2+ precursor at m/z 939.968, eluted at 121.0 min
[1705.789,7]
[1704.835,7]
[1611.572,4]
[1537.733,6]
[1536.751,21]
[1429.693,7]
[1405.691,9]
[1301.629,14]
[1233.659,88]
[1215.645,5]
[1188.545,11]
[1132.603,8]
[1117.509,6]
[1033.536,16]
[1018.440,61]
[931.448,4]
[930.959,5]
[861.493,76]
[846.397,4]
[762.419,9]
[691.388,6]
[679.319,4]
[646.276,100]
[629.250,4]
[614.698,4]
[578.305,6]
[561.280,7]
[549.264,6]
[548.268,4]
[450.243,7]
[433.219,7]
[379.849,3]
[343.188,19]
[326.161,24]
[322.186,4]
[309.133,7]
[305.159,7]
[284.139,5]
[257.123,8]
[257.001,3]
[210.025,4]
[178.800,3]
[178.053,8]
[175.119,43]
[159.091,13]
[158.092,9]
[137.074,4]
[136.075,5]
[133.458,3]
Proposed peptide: WRMGDTVGDVAIQQFR (0.99)
Modified residues: none; Elemental formula: C82H127N25O24S; Theoretical neutral mass: 1877.9207 Da; Matched intensity: 87%; Taxon: Leishmania tarentolae; Measured neutral mass: 1877.921 Da; Order taken from the database: W1-R2, G4-D5, G8-D9
Identified fragments: 646.28 b5+ | 1233.66 y11+ | 861.49 y7+ | 1018.44 b9+ | 175.12 y1+ | 326.16 b2-NH3+ | 1536.75 y14+ | 343.19 b2+ | 1033.54 y9+ | 1301.63 b12+ | 159.09 imm W | 1188.55 b11+ | 158.09 y1-NH3+ | 762.42 y6+ | 1405.69 y13+ | 1132.60 y10+ | 257.12 int. QQ | 305.16 y2-NH3+ | 433.22 y3-NH3+ | 1429.69 b13+ | 561.28 y4-NH3+ | 450.24 y3+ | 578.31 y4+ | 691.39 y5+ | 1117.51 b10+ | 1215.65 y11-H2O+ | 930.96 parent-H2O++ | 931.45 parent-NH3++ | 322.19 y2+ | 846.40 b7+ | 629.25 b5-NH3+

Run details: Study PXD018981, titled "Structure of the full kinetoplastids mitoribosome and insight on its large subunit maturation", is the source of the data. Organisms in this study: Leishmania tarentolae and Trypanosoma cruzi cruzi. Proteins were digested with trypsin. Which instrument and fragmentation? Q Exactive and HCD.